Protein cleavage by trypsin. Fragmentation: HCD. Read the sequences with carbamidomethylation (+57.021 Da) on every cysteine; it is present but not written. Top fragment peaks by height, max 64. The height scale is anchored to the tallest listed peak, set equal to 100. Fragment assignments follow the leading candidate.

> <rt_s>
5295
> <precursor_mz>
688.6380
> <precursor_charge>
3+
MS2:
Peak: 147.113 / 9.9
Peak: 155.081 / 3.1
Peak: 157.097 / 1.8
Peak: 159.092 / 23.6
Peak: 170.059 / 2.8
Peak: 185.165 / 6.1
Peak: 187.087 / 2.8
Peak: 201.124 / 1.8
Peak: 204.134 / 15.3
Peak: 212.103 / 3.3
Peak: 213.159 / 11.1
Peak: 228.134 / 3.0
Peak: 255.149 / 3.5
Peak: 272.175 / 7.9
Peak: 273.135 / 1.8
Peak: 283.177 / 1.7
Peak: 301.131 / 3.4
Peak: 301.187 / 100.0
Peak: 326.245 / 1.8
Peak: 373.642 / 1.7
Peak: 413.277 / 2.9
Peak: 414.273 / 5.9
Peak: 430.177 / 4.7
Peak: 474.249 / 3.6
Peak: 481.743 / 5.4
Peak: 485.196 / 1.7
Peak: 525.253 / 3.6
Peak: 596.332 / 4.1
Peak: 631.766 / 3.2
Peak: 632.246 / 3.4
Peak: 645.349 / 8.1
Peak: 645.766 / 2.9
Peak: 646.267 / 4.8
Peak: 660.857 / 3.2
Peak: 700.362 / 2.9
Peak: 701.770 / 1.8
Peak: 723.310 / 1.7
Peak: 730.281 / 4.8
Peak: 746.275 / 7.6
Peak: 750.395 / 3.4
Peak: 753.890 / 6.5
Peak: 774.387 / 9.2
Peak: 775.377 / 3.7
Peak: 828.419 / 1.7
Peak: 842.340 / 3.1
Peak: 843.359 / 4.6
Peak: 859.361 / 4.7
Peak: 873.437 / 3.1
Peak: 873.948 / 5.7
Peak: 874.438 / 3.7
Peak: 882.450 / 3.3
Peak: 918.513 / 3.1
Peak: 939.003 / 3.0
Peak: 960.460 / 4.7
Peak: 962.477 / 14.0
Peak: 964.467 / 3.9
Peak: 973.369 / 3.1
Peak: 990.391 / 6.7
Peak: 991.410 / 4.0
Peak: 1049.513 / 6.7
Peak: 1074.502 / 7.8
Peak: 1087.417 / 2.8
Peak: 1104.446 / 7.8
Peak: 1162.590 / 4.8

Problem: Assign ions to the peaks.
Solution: y1+ +K (147.113), y2+ +G (204.134), y3+ +P (301.187), y4+ +I (414.273), y7+ +ECA (774.387), y8+ +W (960.460), y9+ +N (1074.502), b2+ +NP (212.103), b5+ +DGT (485.196), b7+ +M[Oxidation]N (746.275), b8+ +L (859.361), b9+ +M (990.391), b10+ +N (1104.446), y3-H2O+ (283.177), b8-NH3+ (842.340), b9-NH3+ (973.369), b10-NH3+ (1087.417), int. PG (155.081), int. NL (228.134), int. NW-CO (273.135), int. NW (301.131), W immonium (159.092)

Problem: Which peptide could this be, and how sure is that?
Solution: NPDGTM[Oxidation]NLMNWECAIPGK
Estimated probability: 98%

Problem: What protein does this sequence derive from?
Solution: SUMO-conjugating enzyme UBC9 (UBE2I, P63279), residues 31 to 48.